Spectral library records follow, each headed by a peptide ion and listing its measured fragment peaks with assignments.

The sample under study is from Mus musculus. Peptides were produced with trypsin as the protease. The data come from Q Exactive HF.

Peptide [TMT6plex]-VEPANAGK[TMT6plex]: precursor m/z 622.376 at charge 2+
[141.103, 4](internal PA-28) [169.097, 2](internal PA) [173.150, 5] [176.160, 4] [186.088, 2](internal AN) [186.153, 6] [188.160, 5] [214.795, 1] [229.167, 2] [229.186, 2]
[230.171, 100](tag ion) [283.141, 5](internal PAN) [300.241, 1] [301.244, 34](a1) [302.565, 1] [328.254, 3] [329.239, 40](b1) [354.177, 3](internal PANA) [376.276, 15](y1) [394.172, 3]
[414.293, 1] [430.287, 20](a2) [433.298, 22](y2) [447.313, 5] [458.282, 48](b2) [461.254, 1] [465.210, 1] [489.288, 3] [504.335, 14](y3) [555.335, 4](b3)
[557.303, 1] [598.377, 4](a4) [601.353, 4](y4-17) [602.370, 3] [613.863, 3](prec-17^2) [615.407, 1] [618.379, 16](y4) [626.374, 5](b4) [628.346, 1] [629.341, 6]
[631.351, 3] [632.350, 4] [689.417, 8](y5) [695.395, 1] [700.384, 3] [712.420, 3](a5) [740.417, 12](b5) [768.461, 2] [769.442, 1](y6-17) [783.456, 2](a6)
[785.467, 1] [786.469, 47](y6) [811.453, 5](b6) [868.475, 1](b7) [886.483, 3] [897.502, 6](y7-18) [898.494, 3] [915.511, 12](y7) [1014.578, 3] [1069.596, 3]
[1071.603, 3] [1085.618, 6] [1086.617, 15] [1089.626, 13]
Chance of being right: 99%

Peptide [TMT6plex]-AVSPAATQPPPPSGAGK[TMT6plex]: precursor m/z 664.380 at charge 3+
[101.072, 12](imm. Q) [110.072, 35] [120.081, 7] [136.076, 5] [155.082, 7] [157.098, 6](internal SP-28) [167.118, 12](internal PP-28) [173.150, 6] [175.119, 11] [176.160, 7]
[185.092, 7](internal SP) [188.160, 7] [195.113, 17](internal PP) [230.114, 7](internal TQ) [230.171, 100](tag ion) [273.213, 18](a1) [278.687, 5] [283.679, 8] [292.684, 8] [301.208, 36](b1)
[301.244, 21] [329.239, 23] [372.282, 12](a2) [373.224, 27](y6^2) [376.276, 28](y1) [400.277, 36](b2) [405.240, 6] [414.292, 8] [421.751, 86](y7^2) [433.298, 24](y2)
[442.323, 14] [447.314, 14] [458.261, 5] [459.314, 9](a3) [469.299, 16](b3-18) [470.276, 27](y8^2) [473.329, 18] [487.309, 65](b3) [504.335, 9](y3) [518.805, 14](y9^2)
[561.357, 23](y4) [573.357, 9] [578.362, 20] [589.297, 7] [627.405, 11](a5) [629.432, 7] [632.871, 24] [648.390, 32](y5) [655.399, 57](b5) [686.411, 8]
[688.382, 6] [692.383, 8] [698.442, 8](a6) [705.310, 8] [714.401, 15] [726.437, 37](b6) [745.443, 62](y6) [799.491, 7](a7) [809.473, 13](b7-18) [827.485, 16](b7)
[842.495, 66](y7) [939.548, 24](y8) [955.544, 11](b8) [1036.601, 6](y9)
Chance of being right: 90%

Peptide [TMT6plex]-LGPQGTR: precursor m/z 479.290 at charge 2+
[101.072, 13](imm. Q) [110.072, 6] [112.088, 17](imm. R-17) [113.072, 5] [115.087, 14] [116.071, 19] [120.081, 5] [155.082, 8] [157.109, 5](y1-18) [158.093, 33](y1-17)
[159.077, 5] [172.108, 4] [173.151, 5] [175.119, 76](y1) [176.160, 8] [186.154, 8] [188.160, 9] [198.125, 2] [214.474, 5] [215.115, 2]
[226.119, 12] [230.171, 100](tag ion) [257.682, 2] [259.141, 5](y2-17) [273.214, 5] [276.168, 2](y2) [283.140, 9](internal GPQ) [298.152, 5] [315.260, 18](a1) [316.163, 6](y3-17)
[333.190, 5](y3) [340.163, 4](internal GPQG) [343.255, 23](b1) [345.198, 8] [345.226, 12] [376.278, 7] [400.246, 4] [400.276, 57](b2) [402.219, 15] [499.272, 3]
[514.356, 12] [541.277, 6](y5-17) [558.299, 8](y5) [563.261, 5] [597.394, 12](a4) [598.294, 11](y6-17) [612.355, 16] [615.323, 30](y6) [625.389, 13](b4) [654.417, 4](a5)
[665.385, 4](b5-17) [669.343, 16] [682.409, 12](b5) [728.406, 13] [754.435, 5] [755.456, 5] [782.422, 9] [783.409, 7] [784.428, 5] [785.429, 7]
[799.446, 27] [800.443, 45] [802.456, 30] [803.452, 33]
Chance of being right: 98%

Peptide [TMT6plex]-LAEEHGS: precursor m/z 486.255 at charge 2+
[102.056, 5](imm. E) [106.050, 1](y1) [110.072, 100](imm. H) [138.067, 1] [145.061, 2](y2-18) [156.077, 1] [163.072, 1](y2) [167.093, 1](internal HG-28) [173.150, 1] [195.088, 6](internal HG)
[221.104, 4] [230.171, 14](tag ion) [247.197, 2] [248.182, 2] [249.099, 4](internal EH-18) [267.109, 4](internal EH) [282.120, 2](y3-18) [300.131, 5](y3) [315.260, 5](a1) [343.255, 12](b1)
[373.214, 1] [382.219, 2] [386.297, 2](a2) [391.224, 3] [405.222, 5](b5^2) [414.292, 16](b2) [515.340, 10](a3) [542.332, 1] [543.335, 41](b3) [626.372, 1]
[644.383, 20](a4) [654.368, 1](b4-18) [671.375, 1] [672.378, 36](b4)
Chance of being right: 99%

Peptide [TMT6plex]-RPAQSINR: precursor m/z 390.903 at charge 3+
[101.072, 6](imm. Q) [102.055, 5] [110.072, 23] [112.087, 14](imm. R-17) [113.071, 4] [115.087, 10] [116.071, 10] [120.081, 3] [136.076, 6] [143.118, 5]
[149.024, 100] [158.093, 15](y1-17) [167.034, 5] [170.121, 16] [173.092, 3] [173.129, 4] [173.150, 8] [175.119, 52](y1) [176.160, 7] [184.118, 8]
[195.077, 4] [212.103, 5] [230.171, 52](tag ion) [233.653, 4](b2-17^2) [247.197, 4] [255.109, 6] [263.687, 3] [272.136, 7](y2-17) [273.120, 4] [289.162, 6](y2)
[307.165, 4] [327.716, 6] [339.235, 18] [341.714, 3](b4^2) [344.250, 4] [355.187, 3] [357.726, 3] [358.230, 4] [358.726, 6] [361.185, 8]
[366.225, 3] [367.230, 61] [369.245, 28] [371.233, 11] [376.225, 4](b5-18^2) [376.276, 12] [377.179, 12] [385.230, 11](b5^2) [402.247, 5](y3) [427.775, 5]
[466.299, 3](b2-17) [480.313, 6] [489.280, 13](y4) [492.205, 6] [507.796, 3] [509.341, 5] [537.336, 8](b3-17) [554.363, 3](b3) [600.310, 10](y5-17) [617.338, 5](y5)
[621.248, 4] [688.377, 3](y6) [692.287, 4] [785.429, 10](y7)
Chance of being right: 99%